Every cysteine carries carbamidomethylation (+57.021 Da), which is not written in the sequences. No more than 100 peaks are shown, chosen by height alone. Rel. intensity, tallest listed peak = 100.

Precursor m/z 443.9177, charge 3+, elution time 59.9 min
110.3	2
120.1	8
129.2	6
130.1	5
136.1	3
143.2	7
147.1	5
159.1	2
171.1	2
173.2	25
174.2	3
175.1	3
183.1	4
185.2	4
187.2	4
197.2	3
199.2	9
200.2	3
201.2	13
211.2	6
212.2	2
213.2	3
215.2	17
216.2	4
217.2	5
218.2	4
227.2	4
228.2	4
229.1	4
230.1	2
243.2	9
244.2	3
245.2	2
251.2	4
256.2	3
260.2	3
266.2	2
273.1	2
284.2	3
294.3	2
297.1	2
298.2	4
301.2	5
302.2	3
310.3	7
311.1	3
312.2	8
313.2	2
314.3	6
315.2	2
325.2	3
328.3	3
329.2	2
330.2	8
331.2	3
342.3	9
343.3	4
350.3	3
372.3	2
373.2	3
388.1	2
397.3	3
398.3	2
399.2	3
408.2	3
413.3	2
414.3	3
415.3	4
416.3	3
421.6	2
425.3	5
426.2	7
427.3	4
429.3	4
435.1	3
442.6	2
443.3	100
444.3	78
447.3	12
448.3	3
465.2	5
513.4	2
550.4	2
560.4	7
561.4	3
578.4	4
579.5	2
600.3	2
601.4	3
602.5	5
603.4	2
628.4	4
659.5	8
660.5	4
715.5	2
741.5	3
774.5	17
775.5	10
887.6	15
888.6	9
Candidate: IESLLDVLHYK - 99%
Modifications: none; Formula: C62H100N14O18; Calculated monoisotopic mass: 1328.7340 Da; Error: -2.1 ppm; Bond coverage: 8 of 10; Source protein: Tight junction protein ZO-1-like (A0A913X555); Residues: 55-65; Organism: Exaiptasia diaphana; Precursor neutral mass: 1328.731 Da
Annotation:
a2 215.2
y6 774.5
y7 887.6
y3 447.3
y6 iso1 775.5
y7 iso1 888.6
b2 243.2
b3-H2O 312.2
y5 659.5
y4 560.4
y2 310.3
y1-H2O 129.2
b4-H2O 425.3
y1 147.1
y3-H2O 429.3
y5 iso1 660.5
y3 iso1 448.3
y4 iso1 561.4
Imm-Y 136.1

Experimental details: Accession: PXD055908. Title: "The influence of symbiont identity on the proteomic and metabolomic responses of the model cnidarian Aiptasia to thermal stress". The analysed material came from Exaiptasia diaphana. Conditions of this sample: material: host tissue fraction (symbionts removed). The proteins were cleaved with trypsin. The mass spectrometer used was Orbitrap Fusion Lumos, with HCD as the fragmentation method. The fragment scans are low resolution (about ±0.5 m/z).